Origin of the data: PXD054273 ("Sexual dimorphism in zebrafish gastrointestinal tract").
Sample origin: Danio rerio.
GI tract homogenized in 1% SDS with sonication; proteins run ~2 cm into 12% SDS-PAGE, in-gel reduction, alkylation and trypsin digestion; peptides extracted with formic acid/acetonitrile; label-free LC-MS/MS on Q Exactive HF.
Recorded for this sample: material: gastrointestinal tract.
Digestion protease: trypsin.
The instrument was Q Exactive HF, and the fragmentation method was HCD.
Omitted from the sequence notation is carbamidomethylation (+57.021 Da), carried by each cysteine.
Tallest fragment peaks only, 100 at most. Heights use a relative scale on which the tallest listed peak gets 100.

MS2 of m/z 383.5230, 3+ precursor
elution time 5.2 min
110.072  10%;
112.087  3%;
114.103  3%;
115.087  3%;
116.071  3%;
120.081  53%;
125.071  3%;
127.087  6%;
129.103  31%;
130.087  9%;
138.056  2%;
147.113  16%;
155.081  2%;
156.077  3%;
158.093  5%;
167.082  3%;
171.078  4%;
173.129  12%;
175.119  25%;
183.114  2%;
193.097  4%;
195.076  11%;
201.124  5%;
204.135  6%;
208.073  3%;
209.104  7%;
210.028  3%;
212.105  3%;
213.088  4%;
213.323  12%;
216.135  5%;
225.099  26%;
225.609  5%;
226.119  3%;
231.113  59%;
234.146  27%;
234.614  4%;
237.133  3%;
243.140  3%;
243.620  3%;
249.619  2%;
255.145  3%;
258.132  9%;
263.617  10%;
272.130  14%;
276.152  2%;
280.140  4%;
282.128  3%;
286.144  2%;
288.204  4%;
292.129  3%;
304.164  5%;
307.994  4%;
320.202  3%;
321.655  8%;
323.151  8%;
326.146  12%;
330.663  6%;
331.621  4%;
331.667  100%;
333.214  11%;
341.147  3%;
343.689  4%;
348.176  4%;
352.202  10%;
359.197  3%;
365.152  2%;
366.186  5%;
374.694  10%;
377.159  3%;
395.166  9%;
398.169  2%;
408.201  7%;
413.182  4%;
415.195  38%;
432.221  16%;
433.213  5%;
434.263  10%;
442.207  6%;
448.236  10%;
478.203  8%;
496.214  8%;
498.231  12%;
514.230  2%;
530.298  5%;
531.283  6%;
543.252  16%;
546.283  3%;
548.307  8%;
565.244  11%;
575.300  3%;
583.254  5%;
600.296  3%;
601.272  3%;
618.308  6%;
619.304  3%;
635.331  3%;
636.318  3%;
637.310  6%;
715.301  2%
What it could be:
1. SHTSTSNTVSK | confident, 99%
Matched intensity: 25% | Backbone bonds with an ion: 9 of 10 | Protein match: Caveolae-associated protein 2b (cavin2b, F1R665) | Protein positions: 128-138 | Residues the ladder does not order: S1-H2
Peak assignments: 110.072 imm H; 129.103 y1-18; 130.087 y1-17; 147.113 y1; 216.135 y2-18; 225.099 b2; 234.146 y2; 292.129 b6-18^2; 326.146 b3; 333.214 y3; 395.166 b4-18; 413.182 b4; 434.263 y4; 496.214 b5-18; 514.230 b5; 530.298 y5-18; 531.283 y5-17; 548.307 y5; 583.254 b6-18; 618.308 y6-17; 635.331 y6; 715.301 b7